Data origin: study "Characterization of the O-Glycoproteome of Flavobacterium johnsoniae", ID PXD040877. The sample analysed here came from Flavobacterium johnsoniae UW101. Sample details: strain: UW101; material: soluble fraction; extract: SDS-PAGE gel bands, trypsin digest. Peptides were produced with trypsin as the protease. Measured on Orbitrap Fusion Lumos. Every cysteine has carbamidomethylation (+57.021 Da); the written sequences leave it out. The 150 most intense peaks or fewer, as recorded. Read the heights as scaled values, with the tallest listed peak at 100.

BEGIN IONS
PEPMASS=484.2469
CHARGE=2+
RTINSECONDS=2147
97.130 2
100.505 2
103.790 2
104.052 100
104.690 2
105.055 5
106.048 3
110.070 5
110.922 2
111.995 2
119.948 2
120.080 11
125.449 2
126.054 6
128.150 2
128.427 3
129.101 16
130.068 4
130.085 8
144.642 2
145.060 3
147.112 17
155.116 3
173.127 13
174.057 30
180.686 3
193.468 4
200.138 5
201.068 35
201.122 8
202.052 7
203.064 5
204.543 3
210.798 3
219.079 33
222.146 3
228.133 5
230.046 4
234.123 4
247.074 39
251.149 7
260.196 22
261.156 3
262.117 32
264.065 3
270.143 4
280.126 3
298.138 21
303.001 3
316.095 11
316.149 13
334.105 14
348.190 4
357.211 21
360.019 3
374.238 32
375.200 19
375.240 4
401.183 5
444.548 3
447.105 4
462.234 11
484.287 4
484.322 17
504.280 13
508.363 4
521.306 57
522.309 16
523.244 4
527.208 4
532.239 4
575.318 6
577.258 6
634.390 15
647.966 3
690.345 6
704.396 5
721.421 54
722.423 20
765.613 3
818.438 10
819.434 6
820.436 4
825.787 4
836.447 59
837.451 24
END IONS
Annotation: y1 147.11, y2 260.20, y3 374.24, y4 521.31, y4^2 261.16, y5 634.39, y6 721.42, y7 836.45, b2 247.07, b3 334.11, y1-18 129.10, y1-17 130.09, y3-17 357.21, y4-17 504.28, y6-17 704.40, y7-18 818.44, b3-18 316.10, a2 219.08, internal SI-28 173.13, internal NL-28 200.14, internal SI 201.12, internal DS 203.06, internal NL 228.13, internal FN-28 234.12, internal FN 262.12, internal DSI-18 298.14, internal DSI 316.15, internal SIF 348.19, internal IFN 375.20, internal SIFN 462.23, Imm-M 104.05, Imm-F 120.08, Imm-M iso1 105.06, y3 iso1 375.24, y4 iso1 522.31, y6 iso1 722.42, y7 iso1 837.45
Putative peptide: MDSIFNLK (confidence 0.99)
Formula: C43H70N10O13S; Theoretical neutral mass: 966.4845 Da; Mass error: -5.4 ppm; Share of listed intensity explained: 75%; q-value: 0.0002; Organism: Flavobacterium johnsoniae